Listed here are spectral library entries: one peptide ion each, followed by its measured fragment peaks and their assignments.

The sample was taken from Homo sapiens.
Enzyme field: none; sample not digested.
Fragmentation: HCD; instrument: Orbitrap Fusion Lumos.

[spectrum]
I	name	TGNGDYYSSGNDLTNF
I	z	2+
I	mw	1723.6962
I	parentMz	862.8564
Peak m/z          norm. int. (%)    ion
110.0713          15
120.0808          100               immonium F
129.1023          53
136.0621          16
136.0758          50                immonium Y
152.0569          20
159.0764          16                b2
159.0914          13
159.1125          13
166.0863          31                y1
171.0765          24
172.0721          15                int. GN
216.0980          64                int. TN
221.0919          25
228.1338          13
229.1180          14                int. DL
246.0761          58
263.1027          60                y2-NH3
273.1189          14                b3
280.1290          70                y2
287.0983          27                int. NGD
312.0504          14
318.1444          21
364.1498          21                y3-NH3
374.1313          21                int. SGND
381.1764          27                y3
382.1362          19
410.1306          27
427.1567          24                b5-H2O
428.1403          22                b5-NH3
445.1672          37                b5
461.1631          30
545.1990          13
563.2102          25
573.1953          25
574.2474          16
590.2208          23                b6-H2O
591.2031          20                b6-NH3
608.2324          25                b6
624.2252          19
657.2851          16
726.2748          17
736.2567          17
753.2824          27                b7-H2O
754.2674          33                b7-NH3
771.2899          29                b7
772.3042          16
833.8663          15
841.2984          14                b8-NH3
847.3774          14
851.1351          18
851.3818          19
855.1349          31
855.3890          32
857.6331          21
857.8776          24
858.1295          24
1044.1150         12
1077.5521         14
1096.4686         18
1116.4176         16                b11
1213.4431         17                b12-H2O
1214.4290         19                b12-NH3
1231.4496         92                b12
Assignment confidence: 0.99

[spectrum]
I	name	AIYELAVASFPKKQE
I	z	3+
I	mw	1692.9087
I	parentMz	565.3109
Peak m/z          norm. int. (%)    ion
120.0809          5                 immonium F
129.1023          6
132.1019          4
136.0758          47                immonium Y
143.1180          9                 int. AV-CO
157.1336          100               a2
171.1128          6                 int. AV
185.1285          29                b2
189.1234          7
215.1390          5                 int. EL-CO
226.1550          9                 int. PK
243.1337          6                 int. EL
249.1599          3
258.1087          4                 y2-H2O
259.0917          4                 y2-NH3
265.1183          21                int. YE-CO
276.1190          4                 y2
284.1971          5                 int. LAV
293.1131          43                int. YE
314.1709          9                 int. ELA
348.1917          6                 b3
354.2498          6                 int. PKK
364.1507          3
404.2141          9                 y3
406.1972          23                int. IYE
413.2405          4                 int. ELAV
432.2391          3                 y7^2
449.2409          5                 a4
463.2188          4
467.7538          9                 y8^2
477.2346          20                b4
501.2849          3
517.2876          12                y9^2
532.5324          6
548.2687          3
552.8064          20                y10^2
576.3036          6
586.2100          5
588.3500          4
609.3482          38                y11^2
612.3344          3                 y5-NH3
629.3625          45                y5
647.3406          3
659.3864          5
664.8652          8                 y12-H2O^2
673.8695          20                y12^2
682.3763          3
683.2256          4
684.2066          3
701.2390          3
746.8907          3                 y13-NH3^2
755.4015          41                y13^2
755.9031          45                y13^2 13C
758.4580          3
776.4313          14                y6
787.4474          6
863.4628          24                y7
916.4868          3                 y8-H2O
917.4799          4                 y8-NH3
934.4999          51                y8
1033.5679         25                y9
1104.6034         16                y10
1217.6888         8                 y11
1234.6812         4
Assignment confidence: 0.99